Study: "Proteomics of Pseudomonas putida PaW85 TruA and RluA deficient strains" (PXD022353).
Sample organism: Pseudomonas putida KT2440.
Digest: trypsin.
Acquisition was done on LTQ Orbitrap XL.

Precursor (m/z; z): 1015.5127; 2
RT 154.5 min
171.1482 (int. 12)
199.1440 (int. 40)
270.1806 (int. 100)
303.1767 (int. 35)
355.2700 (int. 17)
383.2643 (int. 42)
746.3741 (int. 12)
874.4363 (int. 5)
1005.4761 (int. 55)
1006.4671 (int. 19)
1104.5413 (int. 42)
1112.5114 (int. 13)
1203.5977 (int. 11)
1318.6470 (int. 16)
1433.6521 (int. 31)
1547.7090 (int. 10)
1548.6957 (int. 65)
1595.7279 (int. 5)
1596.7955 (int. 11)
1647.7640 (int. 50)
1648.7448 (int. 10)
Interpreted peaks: 303.1767 -> y(2) | 746.3741 -> y(6) | 874.4363 -> y(7) | 1005.4761 -> y(8) | 1104.5413 -> y(9) | 1203.5977 -> y(10) | 1318.6470 -> y(11) | 1433.6521 -> y(12) | 1548.6957 -> y(13) | 1647.7640 -> y(14) | 199.1440 -> b(2) | 270.1806 -> b(3) | 383.2643 -> b(4) | 171.1482 -> a(2) | 355.2700 -> a(4)
Putative peptide: VVAIVDN[Deamidated]DVVMQSQLDQR
ID confidence: secure
Modifications: deamidation on N7 | Calculated monoisotopic mass: 2029.0150 Da | Explained intensity: 89% | Bond coverage: 12 of 17 | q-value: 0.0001 | Species: Pseudomonas putida | Measured neutral mass: 2029.011 Da | Residues whose order the peaks leave open: S13-D16, Q17-R18